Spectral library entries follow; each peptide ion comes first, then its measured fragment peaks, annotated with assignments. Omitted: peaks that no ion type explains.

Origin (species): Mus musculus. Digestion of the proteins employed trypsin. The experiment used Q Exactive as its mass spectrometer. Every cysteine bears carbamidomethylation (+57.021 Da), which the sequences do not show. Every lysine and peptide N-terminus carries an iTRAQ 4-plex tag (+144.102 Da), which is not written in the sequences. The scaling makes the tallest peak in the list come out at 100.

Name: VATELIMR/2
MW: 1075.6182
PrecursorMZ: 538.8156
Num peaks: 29
104.05 4 immonium M
145.11 41 cleaved tag
158.09 8 y1-NH3
175.12 49 y1
216.18 15 a1
244.18 14 b1
284.12 5 int ATE-H2O
289.13 14 y2-NH3
302.13 6 int ATE
306.16 7 y2
315.21 6 b2
344.18 5 int TEL
398.25 5 b3-H2O
402.22 4 y3-NH3
415.22 11 int ATEL
416.26 4 b3
419.24 4 y3
517.31 4 a4
527.29 5 b4-H2O
529.81 4 prec-H2O++
532.33 19 y4
545.30 29 b4
658.39 29 b5
661.37 10 y5
762.42 25 y6
771.47 6 b6
815.45 4 y7-H2O
816.43 4 y7-NH3
833.46 100 y7
Est. probability: 99%

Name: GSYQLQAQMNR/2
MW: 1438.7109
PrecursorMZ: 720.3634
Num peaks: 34
101.07 13 immonium Q
112.09 12 immonium R-NH3
136.08 27 immonium Y
145.11 64 cleaved tag
158.09 17 y1-NH3
174.13 23 a1
175.12 79 y1
200.10 12 int QA
202.13 28 b1
242.15 15 int QL
261.17 26 a2
271.15 12 b2-H2O
272.14 18 y2-NH3
289.16 57 b2
403.17 18 y3-NH3
420.20 15 y3
422.21 12 y7-NH3++
424.23 56 a3
434.22 16 b3-H2O
452.23 64 b3
531.23 15 y4-NH3
548.26 23 y4
552.29 28 a4
580.28 100 b4
619.30 28 y5
711.85 15 prec-NH3++
730.33 15 y6-NH3
747.36 48 y6
821.43 15 b6
860.44 59 y7
971.47 21 y8-NH3
988.50 46 y8
1151.56 18 b9
1238.59 33 y10
Est. probability: 99%

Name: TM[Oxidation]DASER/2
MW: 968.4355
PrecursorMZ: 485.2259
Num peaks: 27
102.06 2 immonium E
112.09 2 immonium R-NH3
145.11 4 cleaved tag
158.09 7 y1-NH3
175.12 28 y1
218.16 12 a1
246.16 8 b1
287.14 3 y2-NH3
304.16 2 y2
329.19 1 b2-CH4SO
374.17 4 y3-NH3
391.19 2 y3
444.22 25 y4-H2O
453.23 100 prec-CH4SO++
462.23 40 y4
476.22 1 prec-H2O++
508.22 8 b3
515.26 5 b4-CH4SO
560.23 1 y5-NH3
577.26 7 y5
579.26 4 b4
602.29 4 b5-CH4SO
648.28 2 b5-H2O
660.29 25 y6-CH4SO
666.29 2 b5
724.29 3 y6
731.33 4 b6-CH4SO
Est. probability: 99%